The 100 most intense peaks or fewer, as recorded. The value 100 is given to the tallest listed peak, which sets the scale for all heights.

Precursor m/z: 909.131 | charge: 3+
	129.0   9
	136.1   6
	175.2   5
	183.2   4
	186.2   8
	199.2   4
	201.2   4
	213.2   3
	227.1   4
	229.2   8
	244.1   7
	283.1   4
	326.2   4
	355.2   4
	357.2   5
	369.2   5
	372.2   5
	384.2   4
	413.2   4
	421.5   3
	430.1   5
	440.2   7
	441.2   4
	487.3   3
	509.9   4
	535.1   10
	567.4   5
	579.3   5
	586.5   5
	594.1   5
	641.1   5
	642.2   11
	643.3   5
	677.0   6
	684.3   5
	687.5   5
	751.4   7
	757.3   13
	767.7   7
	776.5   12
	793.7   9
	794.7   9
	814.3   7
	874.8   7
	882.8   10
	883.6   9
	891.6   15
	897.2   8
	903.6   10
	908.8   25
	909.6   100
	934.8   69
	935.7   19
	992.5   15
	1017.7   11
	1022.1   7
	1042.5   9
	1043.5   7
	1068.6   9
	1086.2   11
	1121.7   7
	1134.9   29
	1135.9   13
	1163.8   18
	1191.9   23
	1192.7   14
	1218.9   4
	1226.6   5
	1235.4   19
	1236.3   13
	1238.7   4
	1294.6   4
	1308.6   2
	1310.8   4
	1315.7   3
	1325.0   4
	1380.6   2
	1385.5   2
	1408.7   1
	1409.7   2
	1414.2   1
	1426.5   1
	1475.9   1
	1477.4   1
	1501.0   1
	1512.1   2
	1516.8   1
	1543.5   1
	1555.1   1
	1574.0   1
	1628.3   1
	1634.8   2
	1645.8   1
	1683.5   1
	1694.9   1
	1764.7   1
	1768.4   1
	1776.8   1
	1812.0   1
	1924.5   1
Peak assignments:
- y1+, 175.2
- y17++, 934.8
- y18++, 992.5
- y19++, 1042.5
- y20++, 1086.2
- y21++, 1134.9
- y23++, 1191.9
- y24++, 1235.4
- b2+, 129.0
- b3+, 186.2
- b9+, 642.2
- b13+, 1068.6
- b17+, 1408.7
- b5-H2O+, 326.2
- b7-H2O+, 440.2
- a4+, 229.2
- b9+ isotope, 643.3
Shortlist:
1) GAGASGGPSTDPLAGLVLSDNDRSLLER (confidence 90%)
Mods: none
Formula: C113H189N35O43
Monoisotopic mass: 2724.3678 Da
Intensity explained: 30%
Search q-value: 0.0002
Taxon: Homo sapiens
Measured neutral mass: 2724.371 Da
Order not shown by the fragments: G1-A2, P12-L13, A14-V17, L18-E27

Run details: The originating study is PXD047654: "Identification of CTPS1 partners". Organism: Homo sapiens. Sample details: strain: HEK293T; material: cells; extract: GFP-Trap immunoprecipitate, on-bead tryptic digest. Digested with trypsin. Instrument = Orbitrap Fusion; fragmentation = HCD. Expect fragment mass errors of up to 0.5 m/z.